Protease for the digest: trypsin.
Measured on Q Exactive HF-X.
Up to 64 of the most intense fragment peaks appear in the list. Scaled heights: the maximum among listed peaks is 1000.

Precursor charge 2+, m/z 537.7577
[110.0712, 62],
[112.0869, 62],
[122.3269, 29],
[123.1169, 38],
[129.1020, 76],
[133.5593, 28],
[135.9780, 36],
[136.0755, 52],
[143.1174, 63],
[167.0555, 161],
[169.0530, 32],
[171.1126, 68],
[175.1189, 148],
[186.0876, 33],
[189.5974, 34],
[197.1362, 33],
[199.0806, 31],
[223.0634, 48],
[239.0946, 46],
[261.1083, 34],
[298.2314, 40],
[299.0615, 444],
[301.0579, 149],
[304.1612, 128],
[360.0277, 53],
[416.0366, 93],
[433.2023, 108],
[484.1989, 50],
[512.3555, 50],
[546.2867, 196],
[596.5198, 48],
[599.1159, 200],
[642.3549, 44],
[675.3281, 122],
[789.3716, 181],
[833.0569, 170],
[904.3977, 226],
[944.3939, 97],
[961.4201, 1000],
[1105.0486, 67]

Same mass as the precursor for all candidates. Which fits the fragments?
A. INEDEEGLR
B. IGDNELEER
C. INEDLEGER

Answer: B
Matches (b and y ions) = 2 for A, 9 for B and 3 for C.

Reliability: confident
Peak identities:
| m/z | ion |
|---|---|
| 112.0869 | imm. R-NH3 |
| 143.1174 | a2 |
| 171.1126 | b2 |
| 175.1189 | y1 |
| 304.1612 | y2 |
| 433.2023 | y3 |
| 546.2867 | y4 |
| 675.3281 | y5 |
| 789.3716 | y6 |
| 904.3977 | y7 |
| 944.3939 | y8-NH3 |
| 961.4201 | y8 |